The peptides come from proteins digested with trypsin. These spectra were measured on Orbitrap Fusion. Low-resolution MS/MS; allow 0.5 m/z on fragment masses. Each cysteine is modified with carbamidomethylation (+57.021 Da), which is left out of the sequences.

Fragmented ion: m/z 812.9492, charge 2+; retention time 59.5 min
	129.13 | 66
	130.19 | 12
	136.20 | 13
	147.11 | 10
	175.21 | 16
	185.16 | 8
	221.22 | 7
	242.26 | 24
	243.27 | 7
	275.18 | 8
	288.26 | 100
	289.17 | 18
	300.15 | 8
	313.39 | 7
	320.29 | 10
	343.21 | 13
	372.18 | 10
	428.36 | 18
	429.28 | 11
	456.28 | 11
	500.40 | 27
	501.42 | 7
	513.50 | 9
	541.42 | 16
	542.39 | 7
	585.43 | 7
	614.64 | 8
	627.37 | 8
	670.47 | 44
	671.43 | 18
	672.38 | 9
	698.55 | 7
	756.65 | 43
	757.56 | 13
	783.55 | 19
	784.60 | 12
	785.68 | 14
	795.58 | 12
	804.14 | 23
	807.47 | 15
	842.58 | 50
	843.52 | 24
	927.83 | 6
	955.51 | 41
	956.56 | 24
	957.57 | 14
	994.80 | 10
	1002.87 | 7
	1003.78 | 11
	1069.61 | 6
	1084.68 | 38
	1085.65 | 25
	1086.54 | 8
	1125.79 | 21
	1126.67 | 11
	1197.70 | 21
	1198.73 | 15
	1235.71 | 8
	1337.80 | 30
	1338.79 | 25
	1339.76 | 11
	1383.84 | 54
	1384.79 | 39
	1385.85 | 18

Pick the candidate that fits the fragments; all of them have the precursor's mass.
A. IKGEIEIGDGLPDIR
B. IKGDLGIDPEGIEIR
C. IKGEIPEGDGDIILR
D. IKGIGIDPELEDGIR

Selected: A, IKGEIEIGDGLPDIR.

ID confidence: 0.99
Peak labels:
175.21 → y1
242.26 → b2
288.26 → y2
428.36 → b4
500.40 → y4
501.42 → y4 isotope
513.50 → a5
541.42 → b5
542.39 → b5 isotope
670.47 → y6 or b6
756.65 → y14 2+
783.55 → b7
804.14 → p-H2O 2+
842.58 → y8
843.52 → y8 isotope
955.51 → y9
956.56 → y9 isotope
1084.68 → y10
1085.65 → y10 isotope
1125.79 → b11
1126.67 → b11 isotope
1197.70 → y11
1198.73 → y11 isotope
1337.80 → b13
1338.79 → b13 isotope
1383.84 → y13
1384.79 → y13 isotope